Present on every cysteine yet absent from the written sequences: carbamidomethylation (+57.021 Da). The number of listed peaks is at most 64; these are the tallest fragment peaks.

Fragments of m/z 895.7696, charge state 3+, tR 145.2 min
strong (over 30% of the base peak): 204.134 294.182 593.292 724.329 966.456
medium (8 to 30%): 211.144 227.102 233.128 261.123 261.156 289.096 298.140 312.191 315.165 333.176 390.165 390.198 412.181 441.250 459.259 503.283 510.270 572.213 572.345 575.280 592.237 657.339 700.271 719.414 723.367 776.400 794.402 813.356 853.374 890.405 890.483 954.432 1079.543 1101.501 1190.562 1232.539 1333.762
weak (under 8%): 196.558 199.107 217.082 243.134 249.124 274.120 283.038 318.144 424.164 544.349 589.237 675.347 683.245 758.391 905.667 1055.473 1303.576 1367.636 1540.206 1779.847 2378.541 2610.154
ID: TSFPLTFIPEANCQILEMPYEGK, 0.90
Mods: only the fixed ones
Molecular formula: C122H185N27O37S2
Calculated monoisotopic mass: 2684.2866 Da
Mass error: +0.1 ppm
Share of listed intensity explained: 56%
Backbone bonds with an ion: 9 of 22
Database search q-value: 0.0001
From protein: Serpin B6 (LOC115569725, A0A671Z2S5)
Protein positions: 242-264
Taxon: Sparus aurata
Observed mass: 2684.287 Da
Ions assigned:
- 204.13: y2 +GK
- 333.18: y3 +E
- 593.29: y5 +PY
- 724.33: y6 +M
- 853.37: y7 +E
- 966.46: y8 +L
- 1079.54: y9 +I
- 1367.64: y11 +CQ
- 794.40: b7
- 315.17: y3-H2O
- 575.28: y5-H2O
- 1190.56: y10-NH3
- 318.14: b3-H2O
- 776.40: b7-H2O
- 294.18: internal-PLT-H2O
- 298.14: internal-PEA
- 312.19: internal-PLT
- 390.17: internal-PYE
- 412.18: internal-PEAN
- 459.26: internal-FPLT
- 572.21: internal-PEANC
- 572.35: internal-PLTFI
- 700.27: internal-PEANCQ
Apparently also in the isolation window: DCENSYPGMITDAMFCAGYLEGGK (3+, m/z 896.04): y3 261.16, y4 390.20, y5 503.28, y7 723.37, y9 954.43, y10 1101.50, y11 1232.54, y12 1303.58

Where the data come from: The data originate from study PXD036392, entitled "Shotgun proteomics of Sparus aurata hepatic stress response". The sample was taken from Sparus aurata. The sample: material: liver; trial: net handling; time: 45 days. Digestion protease: trypsin. The peptides were measured on Q Exactive.